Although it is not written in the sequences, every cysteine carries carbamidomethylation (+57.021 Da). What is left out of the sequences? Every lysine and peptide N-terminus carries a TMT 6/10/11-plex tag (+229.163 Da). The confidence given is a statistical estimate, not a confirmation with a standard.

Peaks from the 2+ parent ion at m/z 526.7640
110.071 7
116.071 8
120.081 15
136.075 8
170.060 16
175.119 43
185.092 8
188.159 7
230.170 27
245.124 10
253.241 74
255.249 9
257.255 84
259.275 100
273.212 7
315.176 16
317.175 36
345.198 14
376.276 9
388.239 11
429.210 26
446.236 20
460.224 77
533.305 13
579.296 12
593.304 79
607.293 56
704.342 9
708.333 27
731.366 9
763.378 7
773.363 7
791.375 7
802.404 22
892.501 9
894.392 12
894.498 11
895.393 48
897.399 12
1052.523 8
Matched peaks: 120.081 [Imm-F], 175.119 [y1], 185.092 [int PS], 230.170 [whole tag], 245.124 [y2-NH3], 345.198 [b1], 429.210 [y4-NH3], 446.236 [y4], 460.224 [b2], 579.296 [a3], 593.304 [y5], 607.293 [b3], 704.342 [b4], 708.333 [y6], 763.378 [a5], 773.363 [b5-H2O], 791.375 [b5], 1052.523 [precursor]
Plausible peptides:
- DDFPSSR, 99%
Modified residues: only the fixed ones | Chemical formula: C42[13C]4H70N11[15N]O16 | Error: -0.3 ppm | Bonds covered: 6 of 6 | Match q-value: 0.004 | Species: Mytilus galloprovincialis | Precursor neutral mass: 1051.513 Da | Order not shown by the fragments: none

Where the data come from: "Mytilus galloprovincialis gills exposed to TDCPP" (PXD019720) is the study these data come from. The sample was prepared from Mytilus galloprovincialis. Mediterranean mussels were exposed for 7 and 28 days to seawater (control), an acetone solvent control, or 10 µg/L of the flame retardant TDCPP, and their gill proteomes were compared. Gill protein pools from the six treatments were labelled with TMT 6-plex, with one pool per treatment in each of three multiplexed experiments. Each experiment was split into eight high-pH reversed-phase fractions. Experimental condition: run type: fraction series; material: gills; mixed conditions: control, solvent control (acetone) and TDCPP 10 µg/L at 7 and 28 days; extract: high pH reversed-phase peptide fraction; fraction: fraction 1. Digestion enzyme: trypsin. Spectra were acquired on LTQ Orbitrap Elite.